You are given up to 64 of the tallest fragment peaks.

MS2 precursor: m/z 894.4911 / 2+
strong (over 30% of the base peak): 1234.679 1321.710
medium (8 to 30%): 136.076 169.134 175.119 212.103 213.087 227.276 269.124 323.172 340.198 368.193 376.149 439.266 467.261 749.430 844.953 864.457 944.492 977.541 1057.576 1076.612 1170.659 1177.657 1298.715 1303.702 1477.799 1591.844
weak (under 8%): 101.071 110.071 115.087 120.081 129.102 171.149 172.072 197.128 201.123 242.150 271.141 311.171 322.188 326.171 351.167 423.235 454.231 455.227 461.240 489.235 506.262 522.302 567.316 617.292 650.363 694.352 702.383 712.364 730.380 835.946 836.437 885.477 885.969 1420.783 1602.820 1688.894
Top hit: VPNGVSGTVIDVQVFTR
Posterior probability: 0.99
Formula: C79H130N22O25
Theoretical neutral mass: 1786.9577 Da
Error: +5.5 ppm
Bonds covered: 15 of 16
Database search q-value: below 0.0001
Peak annotations: [(101.07, "Q immonium"), (120.08, "F immonium"), (169.13, "a2"), (172.07, "int. NG"), (175.12, "y1"), (197.13, "b2"), (201.12, "int. TV"), (212.10, "int. PN"), (269.12, "int. PNG"), (271.14, "int. NGV"), (311.17, "b3"), (340.20, "a4"), (351.17, "b4-NH3"), (368.19, "b4"), (423.24, "y3"), (439.27, "a5"), (455.23, "int. PNGVS"), (467.26, "b5"), (522.30, "y4"), (650.36, "y5"), (694.35, "b8-H2O"), (702.38, "y13-NH3 2+"), (712.36, "b8"), (749.43, "y6"), (835.95, "y16-H2O 2+"), (836.44, "y16-NH3 2+"), (844.95, "y16 2+"), (864.46, "y7"), (885.48, "parent-H2O 2+"), (885.97, "parent-NH3 2+"), (977.54, "y8"), (1076.61, "y9"), (1177.66, "y10"), (1234.68, "y11"), (1303.70, "y12-H2O"), (1321.71, "y12"), (1420.78, "y13"), (1477.80, "y14"), (1591.84, "y15"), (1688.89, "y16")]

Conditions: The proteins underwent trypsin digestion. Fragmentation = HCD.